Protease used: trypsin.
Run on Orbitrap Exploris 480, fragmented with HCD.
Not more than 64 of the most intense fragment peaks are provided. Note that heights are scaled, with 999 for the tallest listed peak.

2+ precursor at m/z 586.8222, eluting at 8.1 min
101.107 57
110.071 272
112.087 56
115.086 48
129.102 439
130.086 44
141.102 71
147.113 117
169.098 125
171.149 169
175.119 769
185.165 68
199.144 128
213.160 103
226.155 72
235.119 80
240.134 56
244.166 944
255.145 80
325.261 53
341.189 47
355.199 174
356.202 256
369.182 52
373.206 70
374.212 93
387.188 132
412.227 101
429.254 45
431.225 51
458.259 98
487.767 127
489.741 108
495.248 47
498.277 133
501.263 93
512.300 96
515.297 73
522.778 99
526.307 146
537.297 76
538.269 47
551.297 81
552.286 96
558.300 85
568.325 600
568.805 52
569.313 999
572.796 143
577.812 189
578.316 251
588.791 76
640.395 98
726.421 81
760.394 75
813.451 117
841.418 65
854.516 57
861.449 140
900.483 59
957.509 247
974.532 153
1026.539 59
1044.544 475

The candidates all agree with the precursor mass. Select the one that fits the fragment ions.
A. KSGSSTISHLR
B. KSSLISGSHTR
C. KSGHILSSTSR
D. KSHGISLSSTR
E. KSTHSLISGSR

A fits best. b and y ions that find a matching peak: 8 for A, 4 for B, 5 for C, 4 for D and 4 for E.

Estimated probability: 99%
What each peak is:
y1+	175.119
y10+	1044.544
Imm-H	110.071
prec-NH3++	578.316
y9+	957.509
prec-H2O++	577.812
y6-NH3++	355.199
y7+	813.451
y10++	522.778
y4+	512.300
y6+	726.421
b3-H2O+	255.145
y8+	900.483
y10-H2O+	1026.539
a1+	101.107
Imm-R-NH3	112.087